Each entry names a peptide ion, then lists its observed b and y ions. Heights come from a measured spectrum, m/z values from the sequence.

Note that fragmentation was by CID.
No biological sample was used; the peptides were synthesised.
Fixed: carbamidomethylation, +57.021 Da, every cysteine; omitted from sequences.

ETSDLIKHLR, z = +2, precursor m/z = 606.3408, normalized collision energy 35
175.119: 5% (y1+)
231.098: 3% (b2+)
288.203: 16% (y2+)
318.130: 1% (b3+)
333.724: 2% (y5++)
390.266: 27% (y6++)
394.213: 1% (b7++)
425.262: 100% (y3+)
433.157: 8% (b4+)
447.780: 10% (y7++)
491.296: 38% (y8++)
519.285: 5% (b9++)
541.819: 65% (y9++)
546.241: 19% (b5+)
553.357: 95% (y4+)
659.325: 18% (b6+)
666.441: 49% (y5+)
779.525: 34% (y6+)
787.420: 5% (b7+)
894.552: 11% (y7+)
924.479: 5% (b8+)
981.584: 17% (y8+)
1037.563: 15% (b9+)
1082.632: 1% (y9+)

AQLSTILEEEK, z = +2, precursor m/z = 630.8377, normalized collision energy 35
200.103: 28% (b2+)
276.155: 4% (y2+)
313.187: 24% (b3+)
324.166: 1% (y5++)
380.708: 1% (y6++)
400.219: 6% (b4+)
405.198: 11% (y3+)
431.232: 1% (y7++)
474.748: 1% (y8++)
501.267: 4% (b5+)
531.290: 3% (y9++)
534.241: 32% (y4+)
595.319: 7% (y10++)
614.351: 22% (b6+)
647.325: 37% (y5+)
727.435: 9% (b7+)
760.409: 23% (y6+)
856.477: 8% (b8+)
861.456: 28% (y7+)
948.488: 83% (y8+)
985.520: 4% (b9+)
1061.573: 100% (y9+)
1114.563: 5% (b10+)
1189.631: 1% (y10+)

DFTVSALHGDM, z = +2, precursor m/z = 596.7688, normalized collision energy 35
263.103: 15% (b2+)
265.085: 1% (y2+)
322.107: 3% (y3+)
322.147: 3% (y6++)
364.150: 19% (b3+)
365.663: 3% (y7++)
415.197: 1% (y8++)
436.219: 1% (b8++)
459.166: 14% (y4+)
463.219: 12% (b4+)
465.721: 12% (y9++)
522.243: 10% (b10++)
539.255: 2% (y10++)
550.251: 11% (b5+)
572.250: 17% (y5+)
621.288: 6% (b6+)
643.287: 20% (y6+)
730.319: 100% (y7+)
734.372: 7% (b7+)
829.387: 36% (y8+)
871.431: 9% (b8+)
928.452: 2% (b9+)
930.435: 51% (y9+)
1043.479: 31% (b10+)
1077.503: 1% (y10+)

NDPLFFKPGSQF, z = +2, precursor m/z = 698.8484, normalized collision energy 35
230.077: 1% (b2+)
294.145: 1% (y2+)
327.130: 2% (b3+)
332.177: 1% (y6++)
381.177: 1% (y3+)
438.198: 1% (y4+)
440.214: 4% (b4+)
479.245: 1% (y8++)
480.253: 1% (b8++)
535.251: 15% (y5+)
552.280: 1% (b10++)
584.313: 100% (y10++)
587.282: 20% (b5+)
616.309: 12% (b11++)
641.827: 5% (y11++)
663.346: 23% (y6+)
734.351: 22% (b6+)
810.414: 28% (y7+)
862.446: 6% (b7+)
957.483: 19% (y8+)
959.499: 1% (b8+)
1016.520: 1% (b9+)
1070.567: 3% (y9+)
1103.552: 3% (b10+)
1167.620: 7% (y10+)
1231.611: 1% (b11+)
1282.647: 1% (y11+)

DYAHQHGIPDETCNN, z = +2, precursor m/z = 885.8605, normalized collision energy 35
350.135: 1% (b3+)
407.134: 2% (y3+)
461.712: 1% (b8++)
487.194: 2% (b4+)
508.182: 4% (y4+)
510.238: 1% (b9++)
615.252: 4% (b5+)
632.273: 1% (b11++)
637.225: 3% (y5+)
682.797: 2% (b12++)
711.297: 6% (y12++)
746.815: 5% (y13++)
752.252: 9% (y6+)
752.311: 9% (b6+)
762.812: 5% (b13++)
809.333: 8% (b7+)
819.834: 30% (b14++)
828.347: 13% (y14++)
849.304: 90% (y7+)
922.417: 100% (b8+)
962.388: 2% (y8+)
1019.410: 6% (y9+)
1019.469: 6% (b9+)
1134.496: 11% (b10+)
1156.469: 2% (y10+)
1263.539: 11% (b11+)
1284.527: 1% (y11+)
1364.587: 4% (b12+)
1421.586: 1% (y12+)
1492.623: 1% (y13+)
1524.617: 1% (b13+)

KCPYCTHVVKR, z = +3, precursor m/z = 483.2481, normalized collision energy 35
175.119: 7% (y1+)
289.133: 4% (b2+)
303.214: 9% (y2+)
319.708: 1% (y5++)
370.232: 10% (y6++)
386.186: 3% (b3+)
402.282: 11% (y3+)
405.667: 4% (b6++)
450.248: 20% (y7++)
474.197: 100% (b7++)
523.731: 4% (b8++)
549.249: 3% (b4+)
573.265: 11% (b9++)
580.306: 73% (y9++)
637.313: 7% (b10++)
638.410: 6% (y5+)
660.321: 34% (y10++)
709.280: 1% (b5+)
739.457: 2% (y6+)
1046.455: 2% (b8+)
1145.523: 1% (b9+)

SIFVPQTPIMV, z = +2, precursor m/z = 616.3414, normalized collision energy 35
201.123: 2% (b2+)
249.127: 2% (y2+)
348.192: 21% (b3+)
362.211: 1% (y3+)
447.260: 50% (b4+)
459.264: 7% (y4+)
544.313: 2% (b5+)
560.311: 10% (y5+)
672.372: 4% (b6+)
688.370: 1% (y6+)
773.419: 6% (b7+)
785.423: 100% (y7+)
870.472: 1% (b8+)
884.491: 1% (y8+)
983.556: 4% (b9+)
1031.559: 1% (y9+)
1114.597: 2% (b10+)
1144.643: 1% (y10+)

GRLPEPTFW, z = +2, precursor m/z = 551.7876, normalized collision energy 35
205.097: 39% (y1+)
214.130: 6% (b2+)
277.158: 1% (b5++)
327.214: 9% (b3+)
352.166: 54% (y2+)
376.208: 1% (b7++)
424.267: 3% (b4+)
449.743: 58% (b8++)
453.213: 2% (y3+)
523.277: 2% (y8++)
553.309: 1% (b5+)
650.362: 3% (b6+)
679.309: 1% (y5+)
751.410: 42% (b7+)
776.361: 8% (y6+)
889.445: 3% (y7+)
898.478: 100% (b8+)

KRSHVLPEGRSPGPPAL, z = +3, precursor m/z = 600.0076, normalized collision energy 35
186.621: 1% (b3++)
203.139: 1% (y2+)
255.151: 1% (b4++)
285.203: 1% (b2+)
300.192: 2% (y3+)
304.685: 3% (b5++)
361.227: 40% (b6++)
372.235: 1% (b3+)
397.245: 5% (y4+)
409.753: 2% (b7++)
426.240: 1% (y9++)
454.266: 1% (y5+)
474.275: 18% (b8++)
502.785: 1% (b9++)
509.294: 3% (b4+)
539.288: 100% (y11++)
551.319: 7% (y6+)
580.836: 4% (b10++)
608.363: 7% (b5+)
624.352: 5% (b11++)
638.351: 1% (y7+)
645.364: 1% (y13++)
672.878: 1% (b12++)
701.389: 18% (b13++)
713.894: 1% (y14++)
721.447: 75% (b6+)
749.916: 7% (b14++)
757.410: 1% (y15++)
794.452: 1% (y8+)
818.500: 1% (b7+)
833.960: 13% (b16++)
835.460: 4% (y16++)
851.473: 8% (y9+)
947.542: 1% (b8+)
980.516: 4% (y10+)
1004.564: 1% (b9+)
1077.569: 29% (y11+)
1190.653: 1% (y12+)
1289.721: 1% (y13+)

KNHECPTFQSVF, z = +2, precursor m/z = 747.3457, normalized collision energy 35
243.145: 1% (b2+)
265.155: 1% (y2+)
352.187: 1% (y3+)
380.204: 2% (b3+)
383.669: 1% (b6++)
434.193: 1% (b7++)
480.245: 2% (y4+)
507.727: 2% (b8++)
509.247: 8% (b4+)
571.756: 19% (b9++)
615.272: 26% (b10++)
626.277: 1% (y10++)
627.314: 2% (y5+)
664.806: 100% (b11++)
669.277: 18% (b5+)
683.298: 1% (y11++)
728.361: 1% (y6+)
766.330: 1% (b6+)
825.414: 15% (y7+)
867.378: 5% (b7+)
985.445: 9% (y8+)
1014.446: 12% (b8+)
1114.487: 2% (y9+)
1142.505: 10% (b9+)
1229.537: 3% (b10+)
1251.546: 3% (y10+)
1328.605: 1% (b11+)
1365.589: 1% (y11+)

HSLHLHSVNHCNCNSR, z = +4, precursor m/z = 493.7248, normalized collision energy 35
159.085: 1% (b4+++)
175.119: 2% (y1+)
225.098: 3% (b2+)
238.124: 1% (b4++)
242.466: 1% (b6+++)
262.151: 1% (y2+)
268.616: 1% (y4++)
271.477: 1% (b7+++)
294.666: 2% (b5++)
304.500: 1% (b8+++)
316.457: 1% (y7+++)
325.637: 1% (y5++)
338.182: 3% (b3+)
354.471: 3% (y8+++)
363.196: 6% (b6++)
376.194: 5% (y3+)
387.494: 3% (y9+++)
388.200: 9% (b10+++)
405.653: 15% (y6++)
406.712: 4% (b7++)
416.505: 1% (y10+++)
441.544: 9% (b11+++)
456.246: 13% (b8++)
474.182: 34% (y7++)
475.241: 100% (b4+)
479.558: 17% (b12+++)
499.886: 1% (y12+++)
513.267: 7% (b9++)
536.225: 10% (y4+)
580.738: 3% (y9++)
581.797: 11% (b10++)
588.325: 12% (b5+)
612.278: 17% (y15+++)
624.254: 29% (y10++)
650.267: 15% (y5+)
661.812: 2% (b11++)
692.783: 9% (y11++)
725.384: 1% (b6+)
749.325: 3% (y12++)
798.849: 1% (b13++)
810.298: 6% (y6+)
812.416: 1% (b7+)
855.870: 1% (b14++)
911.485: 1% (b8+)
947.357: 1% (y7+)
1025.528: 1% (b9+)
1061.400: 1% (y8+)
1160.468: 1% (y9+)

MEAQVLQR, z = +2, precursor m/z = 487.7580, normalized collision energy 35
175.119: 7% (y1+)
258.169: 1% (y4++)
261.090: 43% (b2+)
303.178: 19% (y2+)
322.198: 1% (y5++)
332.127: 16% (b3+)
357.716: 3% (y6++)
416.262: 38% (y3+)
422.238: 3% (y7++)
460.186: 14% (b4+)
515.330: 29% (y4+)
559.254: 15% (b5+)
643.389: 24% (y5+)
672.339: 10% (b6+)
714.426: 100% (y6+)
800.397: 9% (b7+)
843.468: 14% (y7+)